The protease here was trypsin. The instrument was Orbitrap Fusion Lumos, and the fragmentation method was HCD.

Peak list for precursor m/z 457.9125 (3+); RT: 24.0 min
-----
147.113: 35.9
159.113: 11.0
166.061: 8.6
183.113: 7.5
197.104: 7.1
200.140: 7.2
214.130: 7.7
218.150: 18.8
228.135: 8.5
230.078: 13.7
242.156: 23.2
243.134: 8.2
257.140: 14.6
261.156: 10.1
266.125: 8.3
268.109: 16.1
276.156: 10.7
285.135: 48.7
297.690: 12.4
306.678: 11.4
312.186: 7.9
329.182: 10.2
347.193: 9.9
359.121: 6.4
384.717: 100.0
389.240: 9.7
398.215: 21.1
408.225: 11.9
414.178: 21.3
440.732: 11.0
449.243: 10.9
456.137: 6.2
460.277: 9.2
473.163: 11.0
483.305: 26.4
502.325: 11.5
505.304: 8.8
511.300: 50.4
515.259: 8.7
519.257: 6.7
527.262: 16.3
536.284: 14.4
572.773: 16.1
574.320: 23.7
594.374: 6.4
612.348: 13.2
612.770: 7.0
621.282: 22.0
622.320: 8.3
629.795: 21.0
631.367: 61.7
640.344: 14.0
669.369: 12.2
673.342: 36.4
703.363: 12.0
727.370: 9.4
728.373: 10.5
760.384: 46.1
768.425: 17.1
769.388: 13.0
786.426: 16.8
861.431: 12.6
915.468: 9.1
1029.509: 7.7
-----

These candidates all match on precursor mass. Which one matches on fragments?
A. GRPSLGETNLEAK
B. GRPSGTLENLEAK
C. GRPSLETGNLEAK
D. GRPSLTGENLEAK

D fits best.

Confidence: very strong
Peak annotations: 147.113 = y1, 197.104 = b2-NH3, 200.140 = y2-H2O, 214.130 = b2, 218.150 = y2, 306.678 = b6^2, 329.182 = y3-H2O, 347.193 = y3, 398.215 = b4, 460.277 = y4, 483.305 = a5, 511.300 = b5, 574.320 = y5, 612.348 = b6, 669.369 = b7, 703.363 = y6, 760.384 = y7, 861.431 = y8
Looks chimeric with: FHEILEK (2+, m/z 458.25): 276.156 = y2, 285.135 = b2, 389.240 = y3, 414.178 = b3, 502.325 = y4, 527.262 = b4, 631.367 = y5, 640.344 = b5, 768.425 = y6, 769.388 = b6